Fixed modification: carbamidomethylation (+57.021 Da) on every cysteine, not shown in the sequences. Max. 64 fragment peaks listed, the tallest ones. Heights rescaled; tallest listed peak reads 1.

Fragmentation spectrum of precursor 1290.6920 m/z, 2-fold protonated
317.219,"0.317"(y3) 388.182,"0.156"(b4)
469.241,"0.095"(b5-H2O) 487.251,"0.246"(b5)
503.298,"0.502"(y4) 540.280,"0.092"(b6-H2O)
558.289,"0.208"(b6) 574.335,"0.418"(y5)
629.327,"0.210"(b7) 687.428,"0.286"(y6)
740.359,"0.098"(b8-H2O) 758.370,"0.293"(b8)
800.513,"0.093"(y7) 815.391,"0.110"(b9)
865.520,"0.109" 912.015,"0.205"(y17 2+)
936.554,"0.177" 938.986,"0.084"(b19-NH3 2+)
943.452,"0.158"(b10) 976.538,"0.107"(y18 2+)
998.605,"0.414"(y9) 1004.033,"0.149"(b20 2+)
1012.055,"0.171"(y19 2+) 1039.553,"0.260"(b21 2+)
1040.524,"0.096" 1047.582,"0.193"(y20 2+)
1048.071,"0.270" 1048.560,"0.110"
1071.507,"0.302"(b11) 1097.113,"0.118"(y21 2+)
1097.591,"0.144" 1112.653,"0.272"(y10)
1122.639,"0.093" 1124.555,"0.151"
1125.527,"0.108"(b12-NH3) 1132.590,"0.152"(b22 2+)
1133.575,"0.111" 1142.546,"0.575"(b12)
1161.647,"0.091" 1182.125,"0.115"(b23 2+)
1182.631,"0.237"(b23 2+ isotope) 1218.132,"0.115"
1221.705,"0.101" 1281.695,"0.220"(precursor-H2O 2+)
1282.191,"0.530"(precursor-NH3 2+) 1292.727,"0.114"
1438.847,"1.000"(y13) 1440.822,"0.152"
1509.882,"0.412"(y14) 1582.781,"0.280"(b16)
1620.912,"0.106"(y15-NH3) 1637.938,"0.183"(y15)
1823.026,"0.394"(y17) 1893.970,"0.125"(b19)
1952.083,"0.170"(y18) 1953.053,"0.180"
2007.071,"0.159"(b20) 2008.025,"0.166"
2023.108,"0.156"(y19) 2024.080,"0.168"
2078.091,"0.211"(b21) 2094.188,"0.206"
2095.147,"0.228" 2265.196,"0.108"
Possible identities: {"ASTQVAAEGQQAPTKNPTLLAWVAK": 0.99}
Calculated monoisotopic mass: 2579.3708 Da; Precursor error: -0.5 ppm; Protein match: Phosphoenolpyruvate carboxykinase [GTP] (pckG, Q1DCV2); Species: Myxococcus xanthus; Measured neutral mass: 2579.369 Da

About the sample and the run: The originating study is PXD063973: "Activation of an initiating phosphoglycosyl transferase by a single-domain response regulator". Taxon: Myxococcus xanthus DK 1622. Experimental condition: strain: DK1622 background; material: cells. Digested with trypsin. Setup: Orbitrap Exploris 480, HCD.